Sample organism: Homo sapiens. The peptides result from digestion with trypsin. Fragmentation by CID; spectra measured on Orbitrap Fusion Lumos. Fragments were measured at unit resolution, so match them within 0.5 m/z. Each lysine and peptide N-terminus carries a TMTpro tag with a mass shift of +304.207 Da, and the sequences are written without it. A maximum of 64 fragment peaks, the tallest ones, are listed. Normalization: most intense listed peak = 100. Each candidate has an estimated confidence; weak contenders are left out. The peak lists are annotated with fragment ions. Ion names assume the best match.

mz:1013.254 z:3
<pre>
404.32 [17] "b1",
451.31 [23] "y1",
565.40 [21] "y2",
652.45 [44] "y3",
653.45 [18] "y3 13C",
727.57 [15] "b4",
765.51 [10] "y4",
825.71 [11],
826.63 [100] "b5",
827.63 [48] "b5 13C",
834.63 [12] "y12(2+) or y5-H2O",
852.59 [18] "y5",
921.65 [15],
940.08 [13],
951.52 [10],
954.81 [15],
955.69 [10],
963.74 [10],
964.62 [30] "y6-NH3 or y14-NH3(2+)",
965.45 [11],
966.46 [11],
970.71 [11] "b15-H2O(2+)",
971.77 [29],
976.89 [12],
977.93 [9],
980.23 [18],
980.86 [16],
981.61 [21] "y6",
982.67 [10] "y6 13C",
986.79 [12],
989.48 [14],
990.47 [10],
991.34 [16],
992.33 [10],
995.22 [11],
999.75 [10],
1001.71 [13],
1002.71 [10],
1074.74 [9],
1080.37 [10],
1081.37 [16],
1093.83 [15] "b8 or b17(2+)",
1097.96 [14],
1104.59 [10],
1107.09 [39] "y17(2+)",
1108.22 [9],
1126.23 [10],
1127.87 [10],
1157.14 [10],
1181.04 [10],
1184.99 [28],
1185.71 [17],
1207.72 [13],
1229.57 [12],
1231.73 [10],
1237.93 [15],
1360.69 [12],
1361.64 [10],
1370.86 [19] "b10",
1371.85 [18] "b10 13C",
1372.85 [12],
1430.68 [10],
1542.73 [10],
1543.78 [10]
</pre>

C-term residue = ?
Lysine, symbol K.

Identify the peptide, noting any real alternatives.
VPLLVPGLNYPLETFVESLSNK
ID confidence: 99%

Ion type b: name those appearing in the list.
b1, b4, b5 and b10.

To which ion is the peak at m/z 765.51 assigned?
That's y4 at m/z 765.51, in other words the last 4 residues (LSNK), charge 1+.